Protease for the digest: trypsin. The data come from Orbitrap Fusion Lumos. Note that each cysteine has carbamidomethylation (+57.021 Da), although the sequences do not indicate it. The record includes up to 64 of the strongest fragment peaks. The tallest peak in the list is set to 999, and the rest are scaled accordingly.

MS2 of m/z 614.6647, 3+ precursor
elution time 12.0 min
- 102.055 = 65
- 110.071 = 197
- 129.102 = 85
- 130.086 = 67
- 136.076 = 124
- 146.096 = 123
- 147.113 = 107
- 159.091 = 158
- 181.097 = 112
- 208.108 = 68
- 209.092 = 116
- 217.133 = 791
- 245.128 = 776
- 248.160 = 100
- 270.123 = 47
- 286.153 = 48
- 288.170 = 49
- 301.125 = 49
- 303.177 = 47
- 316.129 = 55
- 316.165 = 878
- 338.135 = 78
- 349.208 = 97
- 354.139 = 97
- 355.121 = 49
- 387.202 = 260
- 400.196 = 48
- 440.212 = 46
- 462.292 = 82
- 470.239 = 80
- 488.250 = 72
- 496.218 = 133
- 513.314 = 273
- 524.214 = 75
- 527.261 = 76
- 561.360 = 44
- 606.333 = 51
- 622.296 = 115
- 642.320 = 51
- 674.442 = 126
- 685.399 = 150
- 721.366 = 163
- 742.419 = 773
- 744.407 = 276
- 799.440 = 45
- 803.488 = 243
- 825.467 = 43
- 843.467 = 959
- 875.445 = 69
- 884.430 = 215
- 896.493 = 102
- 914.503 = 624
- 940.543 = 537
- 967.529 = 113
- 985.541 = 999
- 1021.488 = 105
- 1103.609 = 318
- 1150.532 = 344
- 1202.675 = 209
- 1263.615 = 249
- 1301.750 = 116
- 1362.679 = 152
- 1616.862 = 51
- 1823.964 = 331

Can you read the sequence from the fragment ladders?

The precursor m/z of 614.6647 at charge 3+ translates to a neutral mass of 1840.972 Da.

y ladder (C-terminus first), start = water + proton (19.018):
y1 147.113: +128.095 = K
y2 248.160: +101.047 = T
y3 349.208: +101.048 = T
y4 462.292: +113.084 = L/I
y5 561.360: +99.068 = V
y6 674.442: +113.082 = L/I
y7 803.488: +129.046 = E
y8 940.543: +137.055 = H
y9 1103.609: +163.066 = Y
y10 1202.675: +99.066 = V
y11 1301.750: +99.075 = V
y13 1616.862: +315.112 = tentatively E + W, order unknown
Last y ion to whole peptide (MH+): 225.12 = tentatively P + Q, order unknown

Combined: [gap 225.12][gap 315.112]VVYHELVLTTK. These steps give only the mass of each gap. Any L could be I.

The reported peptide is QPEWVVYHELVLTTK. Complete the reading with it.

Gap 225.12 -> QP (225.111)
Gap 315.112 -> EW (315.122)
Total: 1840.972 Da calculated, 1840.972 Da from the precursor.

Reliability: 0.99
Ion assignments: 102.055 -> imm. E, 110.071 -> imm. H, 129.102 -> y1-H2O, 130.086 -> y1-NH3, 136.076 -> imm. Y, 147.113 -> y1, 159.091 -> imm. W, 208.108 -> b2-H2O, 209.092 -> b2-NH3, 248.160 -> y2, 338.135 -> b3-NH3, 349.208 -> y3, 400.196 -> VYH internal, 462.292 -> y4, 524.214 -> b4-NH3, 561.360 -> y5, 622.296 -> b5-H2O, 674.442 -> y6, 721.366 -> b6-H2O, 803.488 -> y7, 884.430 -> b7-H2O, 940.543 -> y8, 1021.488 -> b8-H2O, 1103.609 -> y9, 1150.532 -> b9-H2O, 1202.675 -> y10, 1263.615 -> b10-H2O, 1301.750 -> y11, 1362.679 -> b11-H2O, 1616.862 -> y13